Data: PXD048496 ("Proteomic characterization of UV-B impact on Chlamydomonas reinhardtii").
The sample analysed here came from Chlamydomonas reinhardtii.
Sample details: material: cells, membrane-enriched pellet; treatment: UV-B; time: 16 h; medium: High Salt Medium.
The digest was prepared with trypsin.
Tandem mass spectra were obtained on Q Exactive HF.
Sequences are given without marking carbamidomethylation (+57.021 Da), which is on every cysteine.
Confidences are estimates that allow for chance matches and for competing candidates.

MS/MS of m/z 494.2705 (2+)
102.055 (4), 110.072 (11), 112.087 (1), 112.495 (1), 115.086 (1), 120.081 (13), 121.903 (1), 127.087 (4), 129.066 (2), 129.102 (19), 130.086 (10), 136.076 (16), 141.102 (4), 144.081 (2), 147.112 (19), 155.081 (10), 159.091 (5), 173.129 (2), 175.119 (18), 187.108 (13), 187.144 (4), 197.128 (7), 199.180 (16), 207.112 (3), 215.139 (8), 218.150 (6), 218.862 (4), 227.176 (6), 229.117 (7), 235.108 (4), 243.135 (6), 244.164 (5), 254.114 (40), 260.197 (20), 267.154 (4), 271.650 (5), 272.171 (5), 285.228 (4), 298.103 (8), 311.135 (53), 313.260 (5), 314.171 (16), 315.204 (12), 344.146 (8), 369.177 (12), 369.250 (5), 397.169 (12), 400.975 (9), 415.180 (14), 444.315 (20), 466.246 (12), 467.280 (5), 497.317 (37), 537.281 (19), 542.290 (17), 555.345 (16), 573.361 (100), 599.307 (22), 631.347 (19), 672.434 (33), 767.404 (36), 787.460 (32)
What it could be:
1) EADVEALLK, probability 0.99
Elemental formula: C43H74N10O16
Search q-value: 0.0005
Organism: Chlamydomonas reinhardtii
Observed mass: 986.526 Da
Order not shown by the fragments: E1-A2, A6-L7
Peak annotations: 573.36 y5+; 672.43 y6+; 787.46 y7+; 444.32 y4+; 260.20 y2+; 129.10 y1-H2O+; 147.11 y1+; 555.35 y5-H2O+; 314.17 int. EAL; 415.18 b4+; 397.17 b4-H2O+; 130.09 y1-NH3+; 298.10 b3-H2O+; 344.15 int. DVE; 102.06 a1+